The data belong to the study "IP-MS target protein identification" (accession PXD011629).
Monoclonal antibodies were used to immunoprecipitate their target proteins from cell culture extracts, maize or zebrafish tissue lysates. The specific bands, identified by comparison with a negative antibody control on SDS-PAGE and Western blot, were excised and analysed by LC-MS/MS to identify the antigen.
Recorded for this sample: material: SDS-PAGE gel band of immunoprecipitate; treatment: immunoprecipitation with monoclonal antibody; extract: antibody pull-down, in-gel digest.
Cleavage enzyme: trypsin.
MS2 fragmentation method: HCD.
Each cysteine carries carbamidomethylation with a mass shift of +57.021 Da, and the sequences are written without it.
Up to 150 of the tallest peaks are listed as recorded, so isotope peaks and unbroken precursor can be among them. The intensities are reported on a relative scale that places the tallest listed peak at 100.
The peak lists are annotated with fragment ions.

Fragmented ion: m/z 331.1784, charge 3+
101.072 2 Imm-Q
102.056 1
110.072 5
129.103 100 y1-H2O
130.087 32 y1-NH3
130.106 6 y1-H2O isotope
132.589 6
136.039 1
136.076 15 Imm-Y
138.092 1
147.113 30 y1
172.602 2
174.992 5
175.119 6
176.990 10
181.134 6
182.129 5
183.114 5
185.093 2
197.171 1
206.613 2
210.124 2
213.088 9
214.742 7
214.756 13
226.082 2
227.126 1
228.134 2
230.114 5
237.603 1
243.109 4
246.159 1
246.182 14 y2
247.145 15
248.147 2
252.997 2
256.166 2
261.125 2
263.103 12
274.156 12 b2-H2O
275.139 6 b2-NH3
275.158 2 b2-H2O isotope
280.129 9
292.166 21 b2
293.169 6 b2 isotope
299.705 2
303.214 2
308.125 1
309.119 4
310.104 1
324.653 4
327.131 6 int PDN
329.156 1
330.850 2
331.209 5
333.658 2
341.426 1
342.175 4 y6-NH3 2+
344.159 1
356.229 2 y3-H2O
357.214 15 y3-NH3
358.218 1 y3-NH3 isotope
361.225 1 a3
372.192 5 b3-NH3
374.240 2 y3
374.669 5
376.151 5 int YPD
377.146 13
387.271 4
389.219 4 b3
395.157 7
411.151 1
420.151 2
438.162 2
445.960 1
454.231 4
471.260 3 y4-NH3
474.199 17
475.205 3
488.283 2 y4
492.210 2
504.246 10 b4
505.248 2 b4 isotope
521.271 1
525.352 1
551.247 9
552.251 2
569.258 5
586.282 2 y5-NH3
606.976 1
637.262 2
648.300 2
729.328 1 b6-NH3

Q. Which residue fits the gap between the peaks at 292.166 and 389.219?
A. The gap equals 97.053 and corresponds to proline (P), which has a residue mass of 97.053.

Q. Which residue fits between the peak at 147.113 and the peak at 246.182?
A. The two peaks differ by 99.069; this matches valine (V), residue mass 99.068.

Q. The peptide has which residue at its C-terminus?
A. K, lysine.

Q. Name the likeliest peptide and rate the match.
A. KYPDNQVK, 99%

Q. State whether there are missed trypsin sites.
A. Total missed: 1 (after K1).

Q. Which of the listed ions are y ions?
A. y1, y2, y3 and y4.

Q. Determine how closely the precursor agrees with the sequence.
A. Compared with the calculated m/z (331.1784), the error amounts to -0.1 ppm.

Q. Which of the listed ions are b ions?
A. b2, b3 and b4.